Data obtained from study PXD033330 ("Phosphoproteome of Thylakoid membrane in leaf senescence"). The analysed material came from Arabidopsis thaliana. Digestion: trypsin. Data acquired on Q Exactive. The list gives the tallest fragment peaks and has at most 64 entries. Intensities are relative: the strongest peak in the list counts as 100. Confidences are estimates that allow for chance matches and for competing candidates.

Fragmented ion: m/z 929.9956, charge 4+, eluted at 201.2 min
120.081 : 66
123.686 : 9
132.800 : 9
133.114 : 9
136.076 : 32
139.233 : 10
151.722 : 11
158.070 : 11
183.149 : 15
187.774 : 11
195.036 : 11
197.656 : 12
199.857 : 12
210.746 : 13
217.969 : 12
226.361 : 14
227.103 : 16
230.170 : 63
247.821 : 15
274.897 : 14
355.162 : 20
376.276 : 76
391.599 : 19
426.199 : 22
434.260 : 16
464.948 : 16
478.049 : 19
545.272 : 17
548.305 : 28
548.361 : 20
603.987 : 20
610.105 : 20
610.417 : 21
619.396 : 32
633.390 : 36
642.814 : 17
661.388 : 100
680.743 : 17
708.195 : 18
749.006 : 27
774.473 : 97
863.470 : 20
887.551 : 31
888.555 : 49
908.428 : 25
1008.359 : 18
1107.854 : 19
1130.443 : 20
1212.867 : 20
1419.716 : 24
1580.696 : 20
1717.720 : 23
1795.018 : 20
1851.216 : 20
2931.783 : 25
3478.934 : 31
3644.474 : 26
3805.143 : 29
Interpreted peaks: 120.081 (immonium F), 136.076 (immonium Y), 230.170 (tag ion), 355.162 (int(PEQ)), 376.276 (y1), 426.199 (int(PEQA)), 434.260 (b2), 548.305 (b3), 548.361 (y3), 619.396 (y4), 633.390 (a4), 661.388 (b4), 774.473 (b5), 863.470 (y6), 887.551 (b6)
Hits:
  [TMT6plex]-GFNLILSGEFDSLPEQAFYLVGNIDEATAK[TMT6plex] (highly likely)
Theoretical neutral mass: 3715.9391 Da; Intensity explained: 46%; Bond coverage: 9 of 29; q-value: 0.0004; Protein match: ATP synthase subunit beta, chloroplastic (atpB, P19366); Stretches of unproven order: G1-F2, S7-I24, D25-E26, T28-A29